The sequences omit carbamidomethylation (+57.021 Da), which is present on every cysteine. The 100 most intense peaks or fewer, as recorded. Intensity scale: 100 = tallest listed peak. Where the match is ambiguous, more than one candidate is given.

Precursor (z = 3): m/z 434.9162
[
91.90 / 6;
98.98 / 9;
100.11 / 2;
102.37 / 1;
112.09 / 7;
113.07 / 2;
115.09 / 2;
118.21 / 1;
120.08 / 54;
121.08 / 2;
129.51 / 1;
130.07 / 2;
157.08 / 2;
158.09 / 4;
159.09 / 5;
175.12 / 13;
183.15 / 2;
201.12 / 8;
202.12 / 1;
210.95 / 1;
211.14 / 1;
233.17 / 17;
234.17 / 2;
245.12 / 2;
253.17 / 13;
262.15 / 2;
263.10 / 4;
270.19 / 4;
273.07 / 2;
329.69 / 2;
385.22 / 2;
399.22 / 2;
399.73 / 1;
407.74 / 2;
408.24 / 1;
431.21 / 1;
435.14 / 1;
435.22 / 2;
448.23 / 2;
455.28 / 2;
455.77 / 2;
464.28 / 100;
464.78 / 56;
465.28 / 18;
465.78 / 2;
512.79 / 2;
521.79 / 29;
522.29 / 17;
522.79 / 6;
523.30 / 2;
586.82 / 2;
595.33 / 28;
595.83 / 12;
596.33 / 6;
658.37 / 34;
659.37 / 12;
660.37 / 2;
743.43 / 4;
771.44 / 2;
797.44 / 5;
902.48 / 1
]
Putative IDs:
1. LFDIRPIWSR: very strong
Modifications: none | Chemical formula: C62H95N17O14 | Error: +1.8 ppm | Intensity explained: 87% | Bond coverage: 8 of 9 | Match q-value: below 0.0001 | Protein: General transcription factor 3C polypeptide 5 (GTF3C5, Q9Y5Q8) | Location: 257-266 | Order not fixed by the main ion series: P6-I7
What each peak is:
y7++ 464.28
y7++ iso1 464.78
imm(F) 120.08
y5+ 658.37
y8++ 521.79
y9++ 595.33
y7++ iso2 465.28
y8++ iso1 522.29
a2+ 233.17
y1+ 175.12
y9++ iso1 595.83
y5+ iso1 659.37
imm(R-NH3) 112.09
y9++ iso2 596.33
y8++ iso2 522.79
y6-NH3+ 797.44
imm(W) 159.09
y1-NH3+ 158.09
internal IR 270.19
internal FD 263.10
imm(F) iso1 121.08
y3+ 448.23
y5++ 329.69
y5+ iso2 660.37
y8++ iso3 523.30
y9-NH3++ 586.82
y7++ iso3 465.78
y7-H2O++ 455.28
y6++ 407.74
y2+ 262.15
a2+ iso1 234.17
b8-NH3++ 512.79
internal DIR 385.22
internal PI-CO 183.15
y2-NH3+ 245.12
y6-NH3++ 399.22
y6-NH3++ iso1 399.73
y3-NH3+ 431.21
y6++ iso1 408.24
internal PI 211.14

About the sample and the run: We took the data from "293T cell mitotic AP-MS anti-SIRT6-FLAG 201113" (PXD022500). The sample derives from Homo sapiens. Sample conditions: strain: HEK293T; material: cells; treatment: paclitaxel (mitotic arrest); time: mitosis; medium: DMEM with 10% fetal bovine serum; extract: anti-FLAG immunoprecipitation, in-gel digest. Protein cleavage by trypsin. Peptides were fragmented with HCD and the spectra were recorded on Q Exactive HF.